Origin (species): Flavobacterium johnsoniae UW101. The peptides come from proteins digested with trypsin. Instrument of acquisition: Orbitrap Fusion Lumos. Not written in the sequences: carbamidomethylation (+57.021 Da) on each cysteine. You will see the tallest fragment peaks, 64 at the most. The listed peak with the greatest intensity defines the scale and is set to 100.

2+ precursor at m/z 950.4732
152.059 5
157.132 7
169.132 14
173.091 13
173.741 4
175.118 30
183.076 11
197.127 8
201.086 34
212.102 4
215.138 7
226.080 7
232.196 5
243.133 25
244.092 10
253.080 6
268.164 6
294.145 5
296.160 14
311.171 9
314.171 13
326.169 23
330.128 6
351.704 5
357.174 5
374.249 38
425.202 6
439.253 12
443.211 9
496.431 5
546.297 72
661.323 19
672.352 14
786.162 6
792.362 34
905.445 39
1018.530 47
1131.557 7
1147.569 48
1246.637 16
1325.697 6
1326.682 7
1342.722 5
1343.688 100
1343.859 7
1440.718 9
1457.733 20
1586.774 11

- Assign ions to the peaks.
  {"y1 +R": 175.118, "y3 +AK": 374.249, "y5 +GD": 546.297, "y6 +N[+0.9840]": 661.323, "y7 +M": 792.362, "y8 +L": 905.445, "y9 +L": 1018.530, "y10 +E": 1147.569, "y11 +V": 1246.637, "y12 +P": 1343.688, "y12^2+": 672.352, "y13 +N": 1457.733, "y14 +E": 1586.774, "b2 +EA": 201.086, "b3 +L": 314.171, "b4 +E": 443.211, "y13-NH3": 1440.718, "b2-H2O": 183.076, "b3-H2O": 296.160, "b4-H2O": 425.202, "a2": 173.091, "internal PV-CO": 169.132, "internal PV": 197.127, "internal NP": 212.102, "internal LE-CO": 215.138, "internal EN-H2O": 226.080, "internal LE": 243.133, "internal EN": 244.092, "internal NPV": 311.171, "internal PVE": 326.169, "internal LEN": 357.174, "internal PVEL": 439.253}

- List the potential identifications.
  EALENPVELLMN[+0.9840]GDAKR
Confidence: very high